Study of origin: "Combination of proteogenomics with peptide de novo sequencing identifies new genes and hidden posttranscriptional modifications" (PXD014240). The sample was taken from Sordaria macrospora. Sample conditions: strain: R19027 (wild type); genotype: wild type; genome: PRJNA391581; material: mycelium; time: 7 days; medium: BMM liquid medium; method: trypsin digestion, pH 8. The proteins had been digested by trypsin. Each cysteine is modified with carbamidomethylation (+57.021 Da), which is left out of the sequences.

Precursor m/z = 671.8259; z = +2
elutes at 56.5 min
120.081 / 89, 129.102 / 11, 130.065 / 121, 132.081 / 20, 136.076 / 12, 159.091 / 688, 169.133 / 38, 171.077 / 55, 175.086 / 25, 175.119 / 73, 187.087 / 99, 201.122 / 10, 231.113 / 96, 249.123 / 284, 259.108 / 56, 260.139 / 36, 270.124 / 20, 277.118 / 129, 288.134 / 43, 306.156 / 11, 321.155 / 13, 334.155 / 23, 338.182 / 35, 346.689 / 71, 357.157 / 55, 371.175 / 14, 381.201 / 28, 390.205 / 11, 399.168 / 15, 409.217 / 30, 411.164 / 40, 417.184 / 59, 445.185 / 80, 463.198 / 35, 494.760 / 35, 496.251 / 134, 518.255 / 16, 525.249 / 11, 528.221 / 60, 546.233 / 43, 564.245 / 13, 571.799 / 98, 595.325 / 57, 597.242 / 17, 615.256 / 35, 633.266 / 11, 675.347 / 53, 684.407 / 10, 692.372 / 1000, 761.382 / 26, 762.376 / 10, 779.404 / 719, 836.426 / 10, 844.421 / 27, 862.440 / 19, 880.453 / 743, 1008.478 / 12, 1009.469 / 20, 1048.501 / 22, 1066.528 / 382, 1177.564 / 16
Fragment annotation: 692.372 y6, 880.453 y8, 779.404 y7, 159.091 immonium W, 1066.528 y9, 249.123 a2, 496.251 y4, 277.118 b2, 120.081 immonium F, 445.185 b3-H2O, 175.119 y1, 346.689 y6(2+), 595.325 y5, 259.108 b2-H2O, 675.347 y6-NH3, 546.233 b4-H2O, 288.134 internal WT, 260.139 internal WT-CO, 338.182 y2, 463.198 b3, 409.217 y3, 381.201 y7-H2O(2+), 334.155 internal FW, 270.124 internal WT-H2O, 862.440 y8-H2O, 321.155 y2-NH3, 564.245 b4, 136.076 immonium Y, 633.266 b5-H2O, 390.205 y7(2+), 762.376 y7-NH3
Proposed peptides:
* EFWTSPVSAYR [secure, 99%]
Molecular formula: C63H87N15O18
Matched intensity: 82%
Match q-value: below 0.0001
Source protein: DUF1749-domain-containing protein (SMACR_12611, A0A8S8ZPE4)
Protein positions: 205-215
Protein's organism: Sordaria macrospora
Order taken from the database: E1-F2